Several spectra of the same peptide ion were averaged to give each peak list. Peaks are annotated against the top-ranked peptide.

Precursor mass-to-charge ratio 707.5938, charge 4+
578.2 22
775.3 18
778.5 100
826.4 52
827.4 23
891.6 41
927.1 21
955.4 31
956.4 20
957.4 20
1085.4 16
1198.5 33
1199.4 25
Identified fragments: 578.2 = y4 | 826.4 = y6 | 955.4 = y7 | 1198.5 = y9 | 778.5 = y12²⁺ | 891.6 = y14²⁺ | 927.1 = y15²⁺ | 775.3 = b7 | 957.4 = b9-H2O | 827.4 = y6 isotope | 956.4 = y7 isotope | 1199.4 = y9 isotope
Best candidate: IDNFIDGLSALLDELNEETFEHHR (prob. 0.90)
Modified residues: none | Monoisotopic mass: 2826.3461 Da | Share of listed intensity explained: 96% | Bond coverage: 8 of 23

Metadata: The biological source of the sample is Zea mays. Peptide fragmentation: HCD. Fragment masses are of low resolution, good to about 0.5 m/z.